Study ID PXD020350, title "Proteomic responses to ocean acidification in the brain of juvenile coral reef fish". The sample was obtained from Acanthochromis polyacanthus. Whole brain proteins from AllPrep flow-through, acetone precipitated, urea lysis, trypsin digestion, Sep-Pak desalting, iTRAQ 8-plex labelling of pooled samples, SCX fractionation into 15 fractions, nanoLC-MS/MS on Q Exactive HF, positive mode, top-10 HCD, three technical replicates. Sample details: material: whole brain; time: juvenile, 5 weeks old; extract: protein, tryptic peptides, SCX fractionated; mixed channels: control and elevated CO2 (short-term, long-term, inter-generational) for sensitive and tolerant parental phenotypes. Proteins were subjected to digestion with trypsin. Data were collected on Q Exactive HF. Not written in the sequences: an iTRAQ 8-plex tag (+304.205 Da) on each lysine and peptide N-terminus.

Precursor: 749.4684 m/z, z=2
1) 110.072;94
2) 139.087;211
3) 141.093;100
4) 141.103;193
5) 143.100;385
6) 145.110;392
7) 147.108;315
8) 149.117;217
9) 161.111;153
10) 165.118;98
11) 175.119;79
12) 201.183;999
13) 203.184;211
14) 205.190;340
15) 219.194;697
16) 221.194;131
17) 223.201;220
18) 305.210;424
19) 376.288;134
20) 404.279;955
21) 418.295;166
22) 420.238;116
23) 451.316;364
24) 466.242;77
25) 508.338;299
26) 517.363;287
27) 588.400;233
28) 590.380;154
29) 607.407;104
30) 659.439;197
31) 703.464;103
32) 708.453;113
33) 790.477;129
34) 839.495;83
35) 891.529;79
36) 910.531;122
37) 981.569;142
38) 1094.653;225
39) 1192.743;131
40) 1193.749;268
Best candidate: VIAAMTVGK
Certainty: confident, 99%
Other candidates: -
Elemental formula: C53[13C]14H120N16[15N]2O17S
Theoretical neutral mass: 1496.9210 Da
Mass error: +0.8 ppm
Explained intensity: 42%
Cleavages seen: 8 of 8
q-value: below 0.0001
Fragment matches: tag ion at 305.210, a1+ at 376.288, b1+ at 404.279, y1+ at 451.316, y2+ at 508.338, b2+ at 517.363, b3+ at 588.400, y3-NH3+ at 590.380, y3+ at 607.407, b4+ at 659.439, y4+ at 708.453, b5+ at 790.477, y5+ at 839.495, b6+ at 891.529, y6+ at 910.531, y7+ at 981.569, y8+ at 1094.653